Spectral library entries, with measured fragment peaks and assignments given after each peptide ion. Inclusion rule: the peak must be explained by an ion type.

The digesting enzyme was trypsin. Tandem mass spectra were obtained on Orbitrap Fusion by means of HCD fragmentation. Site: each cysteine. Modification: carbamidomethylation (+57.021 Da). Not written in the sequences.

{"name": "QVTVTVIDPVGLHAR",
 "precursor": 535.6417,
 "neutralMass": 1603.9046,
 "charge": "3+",
 "peakList": [
  {"m_z": 175.119, "height": 146, "ion": "y1"},
  {"m_z": 200.140, "height": 337, "ion": "a2"},
  {"m_z": 228.135, "height": 137, "ion": "b2"},
  {"m_z": 312.156, "height": 144, "ion": "b3-NH3"},
  {"m_z": 375.225, "height": 653, "ion": "y7(2+)"},
  {"m_z": 432.738, "height": 160, "ion": "y8(2+)"},
  {"m_z": 511.288, "height": 125, "ion": "b5-H2O"},
  {"m_z": 553.321, "height": 688, "ion": "y5"},
  {"m_z": 610.356, "height": 212, "ion": "b6-H2O"},
  {"m_z": 652.389, "height": 184, "ion": "y6"},
  {"m_z": 749.442, "height": 1000, "ion": "y7"},
  {"m_z": 838.466, "height": 170, "ion": "b8-H2O"},
  {"m_z": 864.468, "height": 469, "ion": "y8"},
  {"m_z": 977.552, "height": 329, "ion": "y9"}
]}
Conf.: 0.99